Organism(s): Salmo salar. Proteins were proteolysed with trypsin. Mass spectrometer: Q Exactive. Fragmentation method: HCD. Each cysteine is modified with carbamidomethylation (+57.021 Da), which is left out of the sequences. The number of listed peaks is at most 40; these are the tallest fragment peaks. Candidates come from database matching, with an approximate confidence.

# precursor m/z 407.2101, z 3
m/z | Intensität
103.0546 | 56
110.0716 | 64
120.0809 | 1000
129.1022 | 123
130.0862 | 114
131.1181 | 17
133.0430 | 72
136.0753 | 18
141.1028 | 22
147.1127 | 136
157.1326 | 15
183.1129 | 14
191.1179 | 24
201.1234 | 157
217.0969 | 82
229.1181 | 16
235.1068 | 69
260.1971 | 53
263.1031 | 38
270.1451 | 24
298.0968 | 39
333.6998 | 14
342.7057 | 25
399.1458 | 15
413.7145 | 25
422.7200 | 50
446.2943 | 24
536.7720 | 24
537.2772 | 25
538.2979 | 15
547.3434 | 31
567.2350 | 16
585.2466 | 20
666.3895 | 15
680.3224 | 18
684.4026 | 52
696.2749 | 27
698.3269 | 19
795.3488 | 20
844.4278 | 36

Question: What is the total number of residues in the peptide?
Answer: Peptide length = 10 residues.

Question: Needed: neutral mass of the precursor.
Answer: Result 1218.608 Da; calc: (m/z − 1.00728) × 3.

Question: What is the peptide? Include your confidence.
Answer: FDICHTSVLK
Chance of being right: 0.99

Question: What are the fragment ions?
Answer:
110.0716 → immonium H
120.0809 → immonium F
129.1022 → y1-H2O+
130.0862 → y1-NH3+
133.0430 → immonium C(cam)
147.1127 → y1+
201.1234 → DI-CO internal
229.1181 → DI internal
235.1068 → a2+
260.1971 → y2+
263.1031 → b2+
298.0968 → CH internal
333.6998 → y6-H2O++
342.7057 → y6++
399.1458 → CHT internal
413.7145 → y7-H2O++
422.7200 → y7++
446.2943 → y4+
536.7720 → y9++
537.2772 → y9++ iso1
547.3434 → y5+
666.3895 → y6-H2O+
684.4026 → y6+
844.4278 → y7+